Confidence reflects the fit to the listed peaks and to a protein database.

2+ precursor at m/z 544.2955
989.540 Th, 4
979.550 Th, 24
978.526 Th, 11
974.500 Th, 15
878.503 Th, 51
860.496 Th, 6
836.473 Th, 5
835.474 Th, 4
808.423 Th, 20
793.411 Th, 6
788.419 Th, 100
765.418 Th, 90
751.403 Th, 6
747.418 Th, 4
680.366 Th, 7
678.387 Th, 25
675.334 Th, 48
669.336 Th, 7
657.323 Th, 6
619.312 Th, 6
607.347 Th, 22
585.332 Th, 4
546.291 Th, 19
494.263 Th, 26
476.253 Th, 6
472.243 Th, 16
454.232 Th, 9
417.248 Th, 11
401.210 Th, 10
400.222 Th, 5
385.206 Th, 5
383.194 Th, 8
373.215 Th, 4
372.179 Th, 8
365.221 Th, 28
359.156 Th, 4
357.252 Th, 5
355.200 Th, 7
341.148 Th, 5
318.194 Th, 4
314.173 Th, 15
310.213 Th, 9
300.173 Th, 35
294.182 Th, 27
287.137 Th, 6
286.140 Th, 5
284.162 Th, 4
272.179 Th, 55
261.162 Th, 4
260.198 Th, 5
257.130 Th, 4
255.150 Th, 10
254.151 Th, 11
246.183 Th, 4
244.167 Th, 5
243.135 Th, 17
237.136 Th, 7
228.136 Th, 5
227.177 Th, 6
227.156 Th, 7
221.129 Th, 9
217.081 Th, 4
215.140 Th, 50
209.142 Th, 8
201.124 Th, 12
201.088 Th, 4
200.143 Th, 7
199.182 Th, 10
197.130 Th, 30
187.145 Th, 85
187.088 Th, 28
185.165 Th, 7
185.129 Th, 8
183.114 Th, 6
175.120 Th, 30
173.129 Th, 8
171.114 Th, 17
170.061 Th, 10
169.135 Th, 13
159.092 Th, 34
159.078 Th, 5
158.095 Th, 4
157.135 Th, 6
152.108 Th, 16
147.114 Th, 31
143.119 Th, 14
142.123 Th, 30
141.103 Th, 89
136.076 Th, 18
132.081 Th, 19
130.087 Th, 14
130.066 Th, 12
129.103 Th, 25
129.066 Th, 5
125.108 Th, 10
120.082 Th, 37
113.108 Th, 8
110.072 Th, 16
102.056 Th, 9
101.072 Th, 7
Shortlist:
  LWIEELER [99%]
PTMs: none | From protein: Respiratory supercomplex factor 1, mitochondrial (RCF1, Q59N74) | Location: 109-116 | Neutral mass: 1086.576 Da | Residues whose order the peaks leave open: L6-E7
What each peak is: 102.056 E immonium, 158.095 y1-NH3, 159.092 W immonium, 175.120 y1, 272.179 a2, 287.137 y2-NH3, 300.173 b2, 372.179 IEE internal, 400.222 y3-NH3, 417.248 y3, 546.291 y4, 657.323 y5-H2O, 675.334 y5, 788.419 y6, 974.500 y7

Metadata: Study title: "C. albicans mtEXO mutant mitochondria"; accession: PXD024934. The sample was prepared from Candida albicans. Sample conditions: material: isolated mitochondria; extract: FASP trypsin digest. The peptides come from proteins digested with trypsin. Fragmentation: HCD; instrument: LTQ Orbitrap Elite.